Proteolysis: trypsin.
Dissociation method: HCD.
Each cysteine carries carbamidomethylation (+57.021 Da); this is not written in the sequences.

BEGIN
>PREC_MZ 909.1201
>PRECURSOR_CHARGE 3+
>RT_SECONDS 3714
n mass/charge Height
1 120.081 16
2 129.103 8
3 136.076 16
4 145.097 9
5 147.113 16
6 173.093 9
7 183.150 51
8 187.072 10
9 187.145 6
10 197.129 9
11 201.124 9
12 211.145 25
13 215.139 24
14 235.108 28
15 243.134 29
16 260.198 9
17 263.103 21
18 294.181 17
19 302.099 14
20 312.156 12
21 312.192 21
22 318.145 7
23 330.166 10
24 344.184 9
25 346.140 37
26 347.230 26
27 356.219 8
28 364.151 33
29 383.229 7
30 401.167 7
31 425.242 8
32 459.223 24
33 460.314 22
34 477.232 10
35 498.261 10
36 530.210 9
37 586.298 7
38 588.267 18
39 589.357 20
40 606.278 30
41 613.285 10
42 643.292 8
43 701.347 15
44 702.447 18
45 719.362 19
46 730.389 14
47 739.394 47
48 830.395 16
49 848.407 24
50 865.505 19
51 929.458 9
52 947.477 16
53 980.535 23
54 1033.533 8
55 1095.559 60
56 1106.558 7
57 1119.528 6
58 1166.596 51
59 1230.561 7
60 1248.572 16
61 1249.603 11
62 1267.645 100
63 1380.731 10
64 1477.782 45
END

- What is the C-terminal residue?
  Lysine [K].

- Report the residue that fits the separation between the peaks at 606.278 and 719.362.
  Taking the difference yields 113.084, in agreement with leucine or isoleucine (L/I), residue mass 113.084.

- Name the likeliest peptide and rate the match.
  DFTLELEVDGEPITADDYLELSLK (high)

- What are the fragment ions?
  {"imm. F": 120.081, "y1-H2O": 129.103, "imm. Y": 136.076, "internal TA-CO": 145.097, "y1": 147.113, "internal TA": 173.093, "internal PI-CO": 183.150, "internal GE": 187.072, "internal TL-CO": 187.145, "internal TL-H2O": 197.129, "internal LS": 201.124, "internal PI": 211.145, "internal TL": 215.139, "a2": 235.108, "internal LE": 243.134, "y2": 260.198, "b2": 263.103, "internal PIT-H2O": 294.181, "internal DGE": 302.099, "internal ELS-H2O": 312.156, "internal PIT": 312.192, "internal ELS": 330.166, "internal TLE": 344.184, "b3-H2O": 346.140, "y3": 347.230, "internal LEL": 356.219, "b3": 364.151, "internal PITA": 383.229, "internal EVDG": 401.167, "b4-H2O": 459.223, "y4": 460.314, "b4": 477.232, "internal PITAD": 498.261, "b5-H2O": 588.267, "y5": 589.357, "b5": 606.278, "internal PITADD": 613.285, "b6-H2O": 701.347, "y6": 702.447, "b6": 719.362, "y13-H2O(2+)": 730.389, "y13(2+)": 739.394, "b7-H2O": 830.395, "b7": 848.407, "y7": 865.505, "b8-H2O": 929.458, "b8": 947.477, "y8": 980.535, "y9": 1095.559, "b10": 1119.528, "y10": 1166.596, "b11-H2O": 1230.561, "b11": 1248.572, "y11": 1267.645, "y12": 1380.731, "y13": 1477.782}

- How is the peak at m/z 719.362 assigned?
  m/z 719.362 = b6; the first 6 residues (DFTLEL), charge 1+.

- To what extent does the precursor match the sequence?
  Referenced to the computed m/z of 909.1163, the error is +4.2 ppm.

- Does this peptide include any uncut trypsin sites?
  None were missed.

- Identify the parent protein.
  Guanylate-binding protein 2 (GBP2, P32456), residues 182 to 205.